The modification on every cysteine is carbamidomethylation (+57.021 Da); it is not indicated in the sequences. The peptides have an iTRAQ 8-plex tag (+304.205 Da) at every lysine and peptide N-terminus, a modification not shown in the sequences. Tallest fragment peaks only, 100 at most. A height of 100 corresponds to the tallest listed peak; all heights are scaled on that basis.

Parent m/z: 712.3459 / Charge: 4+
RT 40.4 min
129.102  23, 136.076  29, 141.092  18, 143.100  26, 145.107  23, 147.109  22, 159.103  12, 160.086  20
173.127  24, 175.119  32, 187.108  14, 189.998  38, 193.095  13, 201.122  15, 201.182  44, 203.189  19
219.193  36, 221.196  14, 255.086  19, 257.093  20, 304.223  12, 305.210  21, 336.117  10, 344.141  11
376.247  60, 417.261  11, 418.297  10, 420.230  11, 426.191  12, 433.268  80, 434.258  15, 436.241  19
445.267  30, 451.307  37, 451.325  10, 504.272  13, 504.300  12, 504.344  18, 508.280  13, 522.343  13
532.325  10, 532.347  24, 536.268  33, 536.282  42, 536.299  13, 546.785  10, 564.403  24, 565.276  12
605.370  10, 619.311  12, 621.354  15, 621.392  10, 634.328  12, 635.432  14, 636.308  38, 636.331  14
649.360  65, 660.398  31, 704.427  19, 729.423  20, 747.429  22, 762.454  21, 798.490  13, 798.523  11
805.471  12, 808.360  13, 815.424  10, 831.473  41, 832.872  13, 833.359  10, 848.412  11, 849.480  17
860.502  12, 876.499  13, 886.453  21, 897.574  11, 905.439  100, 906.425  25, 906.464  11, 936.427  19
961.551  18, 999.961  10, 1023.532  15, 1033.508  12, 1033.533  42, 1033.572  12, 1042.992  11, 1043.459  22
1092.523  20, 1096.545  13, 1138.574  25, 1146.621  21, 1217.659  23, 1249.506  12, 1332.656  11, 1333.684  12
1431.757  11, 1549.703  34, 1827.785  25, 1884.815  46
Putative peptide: ACLISLGYDVENDRQGDAEFNR (0.99)
Modified residues: only the fixed ones
Formula: C113[13C]7H188N35[15N]O42S
Explained intensity: 26%
Bond coverage: 15 of 21
From protein: Alpha-actinin-4 (Actn4, P57780)
Location: 793-814
Species: Mus musculus
Identified fragments: 649.360 [b3], 376.247 [b1], 1884.815 [y16], 536.282 [b2], 831.473 [b5-H2O], 636.308 [y5], 1549.703 [y13], 175.119 [y1], 136.076 [imm Y], 1827.785 [y15], 762.454 [b4], 1092.523 [y9], 936.427 [y8], 849.480 [b5], 508.280 [a2], 832.872 [y14++], 808.360 [y7], 565.276 [y4]

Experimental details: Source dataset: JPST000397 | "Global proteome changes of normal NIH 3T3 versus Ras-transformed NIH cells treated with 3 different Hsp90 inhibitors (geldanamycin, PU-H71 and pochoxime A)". The sample under study is from Mus musculus. An isogenic pair of normal and Ras-transformed NIH-3T3 mouse fibroblasts was used to test how three chemically different Hsp90 inhibitors (geldanamycin, PU-H71, pochoxime A) change the proteome, and whether transformed cells are more sensitive. Cells were treated at IC25 doses or with DMSO for 24 h, and the eight conditions were multiplexed with iTRAQ 8-plex in three biological experiments, each fractionated before LC-MS/MS. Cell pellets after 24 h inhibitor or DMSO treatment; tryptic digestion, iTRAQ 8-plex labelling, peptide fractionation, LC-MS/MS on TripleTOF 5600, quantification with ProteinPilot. Peptides were generated by digestion with trypsin. Instrument = TripleTOF 5600.